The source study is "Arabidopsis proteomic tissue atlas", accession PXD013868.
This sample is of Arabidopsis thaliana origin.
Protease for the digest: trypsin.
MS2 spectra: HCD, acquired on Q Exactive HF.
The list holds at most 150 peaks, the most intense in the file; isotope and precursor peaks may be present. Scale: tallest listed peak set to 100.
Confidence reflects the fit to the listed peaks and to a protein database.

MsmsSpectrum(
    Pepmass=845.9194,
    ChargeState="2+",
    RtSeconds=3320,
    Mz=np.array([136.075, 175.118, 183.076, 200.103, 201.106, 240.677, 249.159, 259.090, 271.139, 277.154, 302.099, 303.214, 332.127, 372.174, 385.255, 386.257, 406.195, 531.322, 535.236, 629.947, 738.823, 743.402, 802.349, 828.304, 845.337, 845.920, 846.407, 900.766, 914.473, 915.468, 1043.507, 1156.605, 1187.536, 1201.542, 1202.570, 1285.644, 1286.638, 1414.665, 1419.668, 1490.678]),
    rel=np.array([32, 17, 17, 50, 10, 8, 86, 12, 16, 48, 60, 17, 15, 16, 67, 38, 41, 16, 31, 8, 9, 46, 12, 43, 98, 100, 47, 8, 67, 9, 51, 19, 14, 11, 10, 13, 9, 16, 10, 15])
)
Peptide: YIEELEGNPDIDRK
Assignment confidence: 99%
Next best: -
PTMs: none; Precursor error: +1.9 ppm; Share of listed intensity explained: 51%; Measured neutral mass: 1689.824 Da; Residues the ladder does not order: Y1-I2, G7-N8, P9-D10, I11-D12, R13-K14
Fragment assignments:
303.214 y2 +RK
531.322 y4 +ID
743.402 y6 +PD
914.473 y8 +GN
1043.507 y9 +E
1156.605 y10 +L
1285.644 y11 +E
1414.665 y12 +E
277.154 b2 +YI
406.195 b3 +E
535.236 b4 +E
249.159 a2
845.920 prec++
259.090 internal EE
372.174 internal IEE
136.075 imm. Y
1286.638 y11 iso1